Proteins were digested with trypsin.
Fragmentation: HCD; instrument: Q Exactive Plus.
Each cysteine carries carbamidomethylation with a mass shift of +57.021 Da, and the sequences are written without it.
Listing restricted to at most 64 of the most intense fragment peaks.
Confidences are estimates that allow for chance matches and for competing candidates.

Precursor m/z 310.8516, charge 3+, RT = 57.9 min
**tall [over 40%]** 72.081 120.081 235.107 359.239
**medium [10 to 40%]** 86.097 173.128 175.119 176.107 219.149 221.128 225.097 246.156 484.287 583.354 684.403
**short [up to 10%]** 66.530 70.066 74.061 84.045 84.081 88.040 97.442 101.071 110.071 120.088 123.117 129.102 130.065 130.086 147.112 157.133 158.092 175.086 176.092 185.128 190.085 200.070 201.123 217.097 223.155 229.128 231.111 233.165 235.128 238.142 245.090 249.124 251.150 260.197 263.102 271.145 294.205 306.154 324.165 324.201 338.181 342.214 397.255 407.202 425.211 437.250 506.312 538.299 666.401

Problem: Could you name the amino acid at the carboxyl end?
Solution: Lysine, i.e. K.

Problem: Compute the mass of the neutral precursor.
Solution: Result 929.533 Da; calc: (m/z − 1.00728) × 3.

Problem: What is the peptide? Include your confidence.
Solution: VFTVSHIK (confidence 99%)

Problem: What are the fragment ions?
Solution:
72.081 → immonium V
74.061 → y1(2+)
84.081 → immonium K-NH3
86.097 → immonium L/I
110.071 → immonium H
120.081 → immonium F
129.102 → y1-H2O
130.086 → y1-NH3
147.112 → y1
173.128 → int TV-CO
201.123 → int TV
219.149 → a2
221.128 → int FT-CO
223.155 → int HI-CO
225.097 → int SH
231.111 → int FT-H2O
249.124 → int FT
251.150 → int HI
260.197 → y2
306.154 → int VSH-H2O
324.165 → int VSH
338.181 → int SHI
397.255 → y3
425.211 → int TVSH
437.250 → int VSHI
484.287 → y4
583.354 → y5
684.403 → y6

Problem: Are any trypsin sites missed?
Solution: There are none.

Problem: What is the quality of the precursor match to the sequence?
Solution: Using the theoretical m/z of 310.8518, one obtains an error of -0.5 ppm.

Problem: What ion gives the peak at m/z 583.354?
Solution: Identity of m/z 583.354: y5 - the last 5 residues (VSHIK), charge 1+.